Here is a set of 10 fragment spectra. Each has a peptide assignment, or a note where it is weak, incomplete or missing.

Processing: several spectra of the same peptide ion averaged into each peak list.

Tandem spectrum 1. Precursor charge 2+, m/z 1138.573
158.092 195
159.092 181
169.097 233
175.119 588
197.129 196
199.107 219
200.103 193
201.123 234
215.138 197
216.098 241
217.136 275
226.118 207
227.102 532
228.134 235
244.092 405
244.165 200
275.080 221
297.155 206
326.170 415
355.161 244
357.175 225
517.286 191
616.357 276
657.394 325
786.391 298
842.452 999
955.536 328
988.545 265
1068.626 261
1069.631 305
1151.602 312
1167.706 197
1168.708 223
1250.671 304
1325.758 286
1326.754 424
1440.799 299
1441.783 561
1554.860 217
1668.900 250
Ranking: {"VNSFC(+57.02)N(+0.98)IDSAVLLPEVWVGR": "very likely, 85%", "VN(+0.98)SFC(+57.02)NIDSAVLLPEVWVGR": "long shot, 10%"}
The peaks do not settle the modification site.
Calculated mass: 2275.1307 Da | Intensity explained: 42% | Cleavages seen: 9 of 19 | Protein match: Glucose-1-phosphate adenylyltransferase (glgC, P0A6V1)
Labelled peaks under the best match:
158.092 195 y1-NH3
159.092 181 imm. W
169.097 233 unassigned
175.119 588 y1
197.129 196 unassigned
199.107 219 unassigned
200.103 193 unassigned
201.123 234 unassigned
215.138 197 unassigned
216.098 241 unassigned
217.136 275 unassigned
226.118 207 unassigned
227.102 532 unassigned
228.134 235 unassigned
244.092 405 unassigned
244.165 200 unassigned
275.080 221 unassigned
297.155 206 unassigned
326.170 415 internal PEV
355.161 244 unassigned
357.175 225 unassigned
517.286 191 y4
616.357 276 y5
657.394 325 unassigned
786.391 298 unassigned
842.452 999 y7
955.536 328 y8
988.545 265 unassigned
1068.626 261 y9
1069.631 305 y9 isotope
1151.602 312 unassigned
1167.706 197 unassigned
1168.708 223 unassigned
1250.671 304 unassigned
1325.758 286 y12
1326.754 424 y12 isotope
1440.799 299 y13
1441.783 561 unassigned
1554.860 217 unassigned
1668.900 250 y15

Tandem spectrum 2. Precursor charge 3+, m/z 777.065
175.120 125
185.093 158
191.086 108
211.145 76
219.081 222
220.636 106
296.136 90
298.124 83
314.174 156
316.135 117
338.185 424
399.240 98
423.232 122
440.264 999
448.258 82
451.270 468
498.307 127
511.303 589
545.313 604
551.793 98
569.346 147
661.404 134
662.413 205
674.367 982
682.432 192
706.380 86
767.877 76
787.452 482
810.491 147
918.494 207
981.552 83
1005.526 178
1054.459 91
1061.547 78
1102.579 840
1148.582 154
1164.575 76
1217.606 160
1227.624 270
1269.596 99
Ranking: {"VGNKVALQGNMDPSMLYAPPAR": "near certain, 99%"}
Calculated mass: 2328.1719 Da | Intensity explained: 68% | Cleavages seen: 15 of 21 | Protein match: Uroporphyrinogen decarboxylase (hemE, P29680)
Labelled peaks:
175.120 125 y1
185.093 158 internal PS
191.086 108 internal SM-CO
211.145 76 unassigned
219.081 222 internal SM
220.636 106 y4++
296.136 90 unassigned
298.124 83 internal PSM-H2O
314.174 156 unassigned
316.135 117 internal PSM
338.185 424 unassigned
399.240 98 b4
423.232 122 unassigned
440.264 999 y4
448.258 82 unassigned
451.270 468 unassigned
498.307 127 b5
511.303 589 y5
545.313 604 unassigned
551.793 98 y10++
569.346 147 b6
661.404 134 unassigned
662.413 205 unassigned
674.367 982 y6
682.432 192 b7
706.380 86 unassigned
767.877 76 unassigned
787.452 482 y7
810.491 147 b8
918.494 207 y8
981.552 83 b10
1005.526 178 y9
1054.459 91 unassigned
1061.547 78 unassigned
1102.579 840 y10
1148.582 154 unassigned
1164.575 76 unassigned
1217.606 160 y11
1227.624 270 b12
1269.596 99 unassigned

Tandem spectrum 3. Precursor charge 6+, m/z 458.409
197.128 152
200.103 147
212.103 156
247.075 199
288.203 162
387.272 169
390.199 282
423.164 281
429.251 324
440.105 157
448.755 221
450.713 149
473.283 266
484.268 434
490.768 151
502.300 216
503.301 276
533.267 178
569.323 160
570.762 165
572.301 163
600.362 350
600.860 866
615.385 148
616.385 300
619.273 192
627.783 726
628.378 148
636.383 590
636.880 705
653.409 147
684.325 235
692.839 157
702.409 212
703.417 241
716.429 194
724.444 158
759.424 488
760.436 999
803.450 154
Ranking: {"VRNNEFNHENLQLGINEAHALGKK": "very likely, 90%"}
Calculated mass: 2744.4107 Da | Intensity explained: 26% | Cleavages seen: 7 of 23 | Protein match: tRNA hydroxylation protein P (trhP, P76403)
Labelled peaks:
197.128 152 unassigned
200.103 147 unassigned
212.103 156 unassigned
247.075 199 unassigned
288.203 162 unassigned
387.272 169 unassigned
390.199 282 unassigned
423.164 281 unassigned
429.251 324 unassigned
440.105 157 unassigned
448.755 221 unassigned
450.713 149 unassigned
473.283 266 unassigned
484.268 434 b4
490.768 151 unassigned
502.300 216 unassigned
503.301 276 unassigned
533.267 178 unassigned
569.323 160 y11++
570.762 165 b9++
572.301 163 unassigned
600.362 350 unassigned
600.860 866 unassigned
615.385 148 unassigned
616.385 300 unassigned
619.273 192 b10-NH3++
627.783 726 b10++
628.378 148 unassigned
636.383 590 y6-NH3
636.880 705 unassigned
653.409 147 y6
684.325 235 b11++
692.839 157 unassigned
702.409 212 unassigned
703.417 241 unassigned
716.429 194 unassigned
724.444 158 y7
759.424 488 unassigned
760.436 999 unassigned
803.450 154 y15++

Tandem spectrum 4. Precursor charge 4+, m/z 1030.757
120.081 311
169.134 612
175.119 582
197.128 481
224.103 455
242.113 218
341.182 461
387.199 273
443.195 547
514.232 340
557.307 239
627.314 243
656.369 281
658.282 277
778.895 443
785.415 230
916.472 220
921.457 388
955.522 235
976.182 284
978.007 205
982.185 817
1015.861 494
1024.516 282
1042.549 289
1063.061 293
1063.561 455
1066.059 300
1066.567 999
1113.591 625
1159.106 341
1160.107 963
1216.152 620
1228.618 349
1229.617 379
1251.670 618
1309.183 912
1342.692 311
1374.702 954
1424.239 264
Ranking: {"VGGGSN(+0.98)AIGMFADFINETNVGLIGVEPGGHGIETGEHGAPLK": "long shot, 20%", "VGGGSNAIGMFADFIN(+0.98)ETNVGLIGVEPGGHGIETGEHGAPLK": "long shot, 20%", "VGGGSNAIGMFADFINETN(+0.98)VGLIGVEPGGHGIETGEHGAPLK": "long shot, 20%"}
The peaks do not settle the modification site.
Labelled peaks under the best match:
120.081 311 imm. F
169.134 612 unassigned
175.119 582 unassigned
197.128 481 unassigned
224.103 455 unassigned
242.113 218 unassigned
341.182 461 unassigned
387.199 273 unassigned
443.195 547 unassigned
514.232 340 unassigned
557.307 239 unassigned
627.314 243 unassigned
656.369 281 unassigned
658.282 277 unassigned
778.895 443 y16++
785.415 230 unassigned
916.472 220 unassigned
921.457 388 y19++
955.522 235 unassigned
976.182 284 unassigned
978.007 205 y20++
982.185 817 unassigned
1015.861 494 unassigned
1024.516 282 unassigned
1042.549 289 unassigned
1063.061 293 y22++
1063.561 455 y22++ isotope
1066.059 300 unassigned
1066.567 999 unassigned
1113.591 625 unassigned
1159.106 341 unassigned
1160.107 963 unassigned
1216.152 620 unassigned
1228.618 349 unassigned
1229.617 379 unassigned
1251.670 618 unassigned
1309.183 912 unassigned
1342.692 311 unassigned
1374.702 954 unassigned
1424.239 264 unassigned

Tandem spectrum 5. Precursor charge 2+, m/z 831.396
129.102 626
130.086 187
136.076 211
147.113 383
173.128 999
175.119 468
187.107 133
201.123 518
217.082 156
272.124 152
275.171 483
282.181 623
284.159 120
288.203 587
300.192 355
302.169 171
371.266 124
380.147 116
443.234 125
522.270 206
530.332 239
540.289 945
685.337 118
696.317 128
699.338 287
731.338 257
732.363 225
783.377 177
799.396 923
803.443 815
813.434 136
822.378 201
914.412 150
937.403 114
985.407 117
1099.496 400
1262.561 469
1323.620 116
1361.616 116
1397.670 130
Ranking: {"TVTYDFERLM(+15.99)DGAK": "very likely, 90%"}
Calculated mass: 1660.7767 Da | Intensity explained: 43% | Cleavages seen: 4 of 13 | Protein match: Isocitrate dehydrogenase [NADP] (icd, P08200)
Labelled peaks:
129.102 626 y1-H2O
130.086 187 y1-NH3
136.076 211 imm. Y
147.113 383 y1
173.128 999 a2
175.119 468 unassigned
187.107 133 unassigned
201.123 518 b2
217.082 156 unassigned
272.124 152 unassigned
275.171 483 y3
282.181 623 unassigned
284.159 120 b3-H2O
288.203 587 unassigned
300.192 355 unassigned
302.169 171 b3
371.266 124 unassigned
380.147 116 internal TYD
443.234 125 unassigned
522.270 206 unassigned
530.332 239 unassigned
540.289 945 unassigned
685.337 118 unassigned
696.317 128 unassigned
699.338 287 y12-CH4SO++
731.338 257 y12++
732.363 225 unassigned
783.377 177 unassigned
799.396 923 prec-CH4SO++
803.443 815 unassigned
813.434 136 unassigned
822.378 201 unassigned
914.412 150 unassigned
937.403 114 unassigned
985.407 117 unassigned
1099.496 400 unassigned
1262.561 469 unassigned
1323.620 116 b11-CH4SO
1361.616 116 unassigned
1397.670 130 y12-CH4SO

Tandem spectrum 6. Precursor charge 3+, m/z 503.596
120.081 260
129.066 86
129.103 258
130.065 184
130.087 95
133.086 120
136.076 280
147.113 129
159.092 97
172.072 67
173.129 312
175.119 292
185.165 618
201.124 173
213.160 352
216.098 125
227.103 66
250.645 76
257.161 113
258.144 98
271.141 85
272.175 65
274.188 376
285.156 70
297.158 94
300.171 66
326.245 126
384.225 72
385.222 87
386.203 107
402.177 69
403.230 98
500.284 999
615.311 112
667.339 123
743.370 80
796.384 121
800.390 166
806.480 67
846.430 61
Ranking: {"VSQWLVEYTQQK": "very likely, 90%"}
Calculated mass: 1507.7671 Da | Intensity explained: 25% | Cleavages seen: 4 of 11
Labelled peaks:
120.081 260 unassigned
129.066 86 unassigned
129.103 258 y1-H2O
130.065 184 unassigned
130.087 95 y1-NH3
133.086 120 unassigned
136.076 280 imm. Y
147.113 129 y1
159.092 97 imm. W
172.072 67 unassigned
173.129 312 unassigned
175.119 292 unassigned
185.165 618 unassigned
201.124 173 unassigned
213.160 352 unassigned
216.098 125 unassigned
227.103 66 unassigned
250.645 76 unassigned
257.161 113 y2-H2O
258.144 98 y2-NH3
271.141 85 unassigned
272.175 65 unassigned
274.188 376 unassigned
285.156 70 unassigned
297.158 94 b3-H2O
300.171 66 unassigned
326.245 126 unassigned
384.225 72 unassigned
385.222 87 y3-H2O
386.203 107 y3-NH3
402.177 69 unassigned
403.230 98 y3
500.284 999 unassigned
615.311 112 unassigned
667.339 123 y5
743.370 80 unassigned
796.384 121 y6
800.390 166 unassigned
806.480 67 unassigned
846.430 61 unassigned

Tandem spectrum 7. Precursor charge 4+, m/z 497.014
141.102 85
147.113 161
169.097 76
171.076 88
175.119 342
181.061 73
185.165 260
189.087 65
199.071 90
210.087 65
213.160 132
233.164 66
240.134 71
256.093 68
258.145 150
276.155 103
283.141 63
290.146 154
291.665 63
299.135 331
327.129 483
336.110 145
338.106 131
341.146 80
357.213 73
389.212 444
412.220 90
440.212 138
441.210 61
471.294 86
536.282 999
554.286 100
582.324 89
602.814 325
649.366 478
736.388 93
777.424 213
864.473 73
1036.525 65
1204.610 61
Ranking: {"VLSGPQAQPAGDKAEFIEK": "near certain, 99%"}
Calculated mass: 1984.0266 Da | Intensity explained: 27% | Cleavages seen: 10 of 18 | Protein match: 6-phosphogluconate dehydrogenase, decarboxylating (gnd, P00350)
Labelled peaks:
141.102 85 unassigned
147.113 161 y1
169.097 76 unassigned
171.076 88 unassigned
175.119 342 unassigned
181.061 73 unassigned
185.165 260 a2
189.087 65 unassigned
199.071 90 unassigned
210.087 65 unassigned
213.160 132 b2
233.164 66 unassigned
240.134 71 unassigned
256.093 68 unassigned
258.145 150 y2-H2O
276.155 103 y2
283.141 63 internal GPQ
290.146 154 unassigned
291.665 63 unassigned
299.135 331 unassigned
327.129 483 unassigned
336.110 145 unassigned
338.106 131 unassigned
341.146 80 internal PAGD
357.213 73 b4
389.212 444 unassigned
412.220 90 unassigned
440.212 138 unassigned
441.210 61 unassigned
471.294 86 unassigned
536.282 999 unassigned
554.286 100 y10++
582.324 89 b6
602.814 325 y11++
649.366 478 unassigned
736.388 93 y6
777.424 213 unassigned
864.473 73 y7
1036.525 65 y9
1204.610 61 y11

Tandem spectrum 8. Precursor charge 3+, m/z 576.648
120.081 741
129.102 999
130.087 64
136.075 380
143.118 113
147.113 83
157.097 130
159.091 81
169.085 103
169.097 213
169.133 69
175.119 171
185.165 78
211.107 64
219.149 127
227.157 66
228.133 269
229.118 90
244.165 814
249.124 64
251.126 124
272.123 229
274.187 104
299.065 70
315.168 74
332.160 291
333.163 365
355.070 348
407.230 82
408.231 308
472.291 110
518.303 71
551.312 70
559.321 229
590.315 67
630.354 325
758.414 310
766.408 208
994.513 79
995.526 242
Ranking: {"VQLN(+0.98)GSGLTVQASPLSR": "very likely, 90%"}
Calculated mass: 1726.9214 Da | Intensity explained: 18% | Cleavages seen: 6 of 16 | Protein match: Lipophilic envelope-spanning tunnel protein B (letB, P76272)
Labelled peaks:
120.081 741 unassigned
129.102 999 unassigned
130.087 64 unassigned
136.075 380 unassigned
143.118 113 unassigned
147.113 83 unassigned
157.097 130 unassigned
159.091 81 unassigned
169.085 103 unassigned
169.097 213 unassigned
169.133 69 unassigned
175.119 171 y1
185.165 78 unassigned
211.107 64 b2-NH3
219.149 127 unassigned
227.157 66 unassigned
228.133 269 b2
229.118 90 unassigned
244.165 814 unassigned
249.124 64 unassigned
251.126 124 unassigned
272.123 229 unassigned
274.187 104 unassigned
299.065 70 unassigned
315.168 74 unassigned
332.160 291 unassigned
333.163 365 unassigned
355.070 348 unassigned
407.230 82 unassigned
408.231 308 unassigned
472.291 110 y4
518.303 71 unassigned
551.312 70 unassigned
559.321 229 y5
590.315 67 unassigned
630.354 325 y6
758.414 310 y7
766.408 208 unassigned
994.513 79 unassigned
995.526 242 unassigned

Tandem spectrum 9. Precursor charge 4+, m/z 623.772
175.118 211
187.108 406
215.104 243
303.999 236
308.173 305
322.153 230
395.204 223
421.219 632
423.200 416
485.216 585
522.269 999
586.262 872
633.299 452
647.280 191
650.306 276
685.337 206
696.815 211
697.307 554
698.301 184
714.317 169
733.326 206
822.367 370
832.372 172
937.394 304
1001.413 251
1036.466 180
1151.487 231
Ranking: {"VDGLHYFSDN(+0.98)KDVDGDQTYM(+15.99)R": "near certain, 99%"}
Calculated mass: 2491.0598 Da | Intensity explained: 83% | Cleavages seen: 11 of 20 | Protein match: Outer membrane porin C (ompC, P06996)
Labelled peaks:
175.118 211 y1
187.108 406 a2
215.104 243 b2
303.999 236 unassigned
308.173 305 internal GLH
322.153 230 y2
395.204 223 unassigned
421.219 632 y3-CH4SO
423.200 416 internal DGLH
485.216 585 y3
522.269 999 b5
586.262 872 y4
633.299 452 unassigned
647.280 191 unassigned
650.306 276 unassigned
685.337 206 b6
696.815 211 b12++
697.307 554 y5-NH3
698.301 184 y5-NH3 isotope
714.317 169 y5
733.326 206 unassigned
822.367 370 y7-CH4SO
832.372 172 b7
937.394 304 y8-CH4SO
1001.413 251 y8
1036.466 180 y9-CH4SO
1151.487 231 y10-CH4SO

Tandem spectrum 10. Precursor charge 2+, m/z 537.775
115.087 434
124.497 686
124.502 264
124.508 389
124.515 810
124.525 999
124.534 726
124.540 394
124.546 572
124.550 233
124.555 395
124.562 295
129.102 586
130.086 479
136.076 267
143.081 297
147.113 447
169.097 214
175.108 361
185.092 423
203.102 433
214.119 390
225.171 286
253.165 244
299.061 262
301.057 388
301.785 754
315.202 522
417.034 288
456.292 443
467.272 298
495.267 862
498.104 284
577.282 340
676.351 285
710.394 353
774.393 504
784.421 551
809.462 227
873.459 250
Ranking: {"VNNAVSVDEK": "very likely, 90%"}
Calculated mass: 1073.5353 Da | Intensity explained: 15% | Cleavages seen: 4 of 9 | Protein match: PTS system mannose-specific EIIAB component (manX, P69797)
Labelled peaks:
115.087 434 unassigned
124.497 686 unassigned
124.502 264 unassigned
124.508 389 unassigned
124.515 810 unassigned
124.525 999 unassigned
124.534 726 unassigned
124.540 394 unassigned
124.546 572 unassigned
124.550 233 unassigned
124.555 395 unassigned
124.562 295 unassigned
129.102 586 y1-H2O
130.086 479 y1-NH3
136.076 267 unassigned
143.081 297 unassigned
147.113 447 y1
169.097 214 unassigned
175.108 361 unassigned
185.092 423 unassigned
203.102 433 unassigned
214.119 390 b2
225.171 286 unassigned
253.165 244 unassigned
299.061 262 unassigned
301.057 388 unassigned
301.785 754 unassigned
315.202 522 unassigned
417.034 288 unassigned
456.292 443 unassigned
467.272 298 unassigned
495.267 862 unassigned
498.104 284 unassigned
577.282 340 y5
676.351 285 y6
710.394 353 unassigned
774.393 504 unassigned
784.421 551 unassigned
809.462 227 unassigned
873.459 250 unassigned

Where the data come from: The sample originates from Escherichia coli. Fragmented by HCD.